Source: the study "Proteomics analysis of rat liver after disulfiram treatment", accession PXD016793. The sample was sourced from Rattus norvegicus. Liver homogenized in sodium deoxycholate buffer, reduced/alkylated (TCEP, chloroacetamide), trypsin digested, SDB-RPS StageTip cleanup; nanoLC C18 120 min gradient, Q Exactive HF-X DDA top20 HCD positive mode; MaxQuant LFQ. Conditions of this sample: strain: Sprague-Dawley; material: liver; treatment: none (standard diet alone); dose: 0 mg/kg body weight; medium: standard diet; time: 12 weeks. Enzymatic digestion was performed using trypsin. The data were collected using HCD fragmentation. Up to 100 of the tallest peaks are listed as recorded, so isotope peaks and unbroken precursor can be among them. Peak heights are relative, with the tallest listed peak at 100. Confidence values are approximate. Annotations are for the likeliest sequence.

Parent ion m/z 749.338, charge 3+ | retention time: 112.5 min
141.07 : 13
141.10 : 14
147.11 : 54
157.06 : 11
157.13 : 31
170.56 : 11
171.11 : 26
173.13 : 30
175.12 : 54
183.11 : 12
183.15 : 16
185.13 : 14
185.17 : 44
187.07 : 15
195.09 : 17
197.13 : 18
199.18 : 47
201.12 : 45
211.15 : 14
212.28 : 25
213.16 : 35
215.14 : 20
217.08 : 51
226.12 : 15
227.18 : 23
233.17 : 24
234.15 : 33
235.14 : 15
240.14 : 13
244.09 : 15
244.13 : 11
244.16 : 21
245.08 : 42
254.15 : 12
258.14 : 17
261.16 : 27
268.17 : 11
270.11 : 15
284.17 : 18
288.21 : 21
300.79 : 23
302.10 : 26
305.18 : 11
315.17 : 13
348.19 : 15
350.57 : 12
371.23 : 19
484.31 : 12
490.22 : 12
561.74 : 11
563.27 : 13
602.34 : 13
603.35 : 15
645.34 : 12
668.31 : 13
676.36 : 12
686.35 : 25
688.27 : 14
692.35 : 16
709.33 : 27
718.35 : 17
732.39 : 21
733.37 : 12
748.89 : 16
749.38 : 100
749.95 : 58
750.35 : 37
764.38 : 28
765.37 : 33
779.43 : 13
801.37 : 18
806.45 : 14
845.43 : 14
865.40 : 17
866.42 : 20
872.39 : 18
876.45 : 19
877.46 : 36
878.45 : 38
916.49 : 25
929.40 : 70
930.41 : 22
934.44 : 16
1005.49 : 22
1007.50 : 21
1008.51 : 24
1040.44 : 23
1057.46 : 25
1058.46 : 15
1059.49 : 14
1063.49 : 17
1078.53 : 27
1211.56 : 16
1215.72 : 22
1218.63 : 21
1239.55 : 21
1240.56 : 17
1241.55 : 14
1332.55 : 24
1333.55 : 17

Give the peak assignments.
y8: 929.40
y1: 147.11
a2: 217.08
b2: 245.08
y2: 234.15
y6: 709.33
b3: 302.10
y9: 1057.46
y12: 1332.55
y9-NH3: 1040.44
y8 isotope: 930.41
internal GSLL: 371.23
y7: 872.39
b8: 801.37
internal GSL: 258.14
y12 isotope: 1333.55
internal GEG: 244.09
y9 isotope: 1058.46
b7: 688.27
internal GSL-H2O: 240.14
y3: 305.18

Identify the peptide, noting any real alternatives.
DEGEGSLLLGSMQGYM[+15.9949]EQASK (secure)

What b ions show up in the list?
b2, b3, b7 and b8.

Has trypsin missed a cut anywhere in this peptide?
None.